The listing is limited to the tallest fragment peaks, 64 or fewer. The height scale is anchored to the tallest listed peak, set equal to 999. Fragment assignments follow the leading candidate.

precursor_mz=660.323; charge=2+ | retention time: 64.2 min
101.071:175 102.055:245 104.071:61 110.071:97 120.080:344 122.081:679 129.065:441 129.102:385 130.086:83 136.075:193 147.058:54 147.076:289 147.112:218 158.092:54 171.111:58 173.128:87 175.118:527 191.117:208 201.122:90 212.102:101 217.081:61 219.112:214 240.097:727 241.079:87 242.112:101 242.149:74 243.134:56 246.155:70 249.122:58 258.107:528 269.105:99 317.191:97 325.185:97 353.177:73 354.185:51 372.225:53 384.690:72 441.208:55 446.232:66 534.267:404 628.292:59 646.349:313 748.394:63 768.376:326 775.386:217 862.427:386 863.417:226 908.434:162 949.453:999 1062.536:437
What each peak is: y1 +R 175.118, y2 +A 246.155, y3 +A 317.191, y4 +E 446.232, y6 +SL 646.349, y7 +E 775.386, y8 +S 862.427, y9 +S 949.453, y10 +I 1062.536, b2 +EQ 258.107, y1-NH3 158.092, b2-H2O 240.097, b2-NH3 241.079, b3-H2O 353.177, a1 102.055, internal IS-CO 173.128, internal IS 201.122, internal SE 217.081, internal QI 242.149, internal LE 243.134, Imm-Q 101.071
Putative peptide: EQISSESLEAAR (99%)
Modified residues: none; Elemental formula: C53H90N16O23; Theoretical neutral mass: 1318.6365 Da; Bond coverage: 9 of 11; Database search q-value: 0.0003; Stretches of unproven order: E1-Q2, S7-L8

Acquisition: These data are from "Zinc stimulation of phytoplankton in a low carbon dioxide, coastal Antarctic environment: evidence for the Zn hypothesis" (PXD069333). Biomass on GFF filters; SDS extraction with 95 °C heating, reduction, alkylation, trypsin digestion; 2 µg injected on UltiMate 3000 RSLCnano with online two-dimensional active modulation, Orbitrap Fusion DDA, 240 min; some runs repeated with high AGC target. Conditions of this sample: organism: marine phytoplankton community (marine metagenome); material: seawater particulate biomass on GFF filter; setting: coastal Antarctic surface ocean, shipboard incubation. The protein sample was treated with trypsin for digestion. Recorded on Orbitrap Fusion.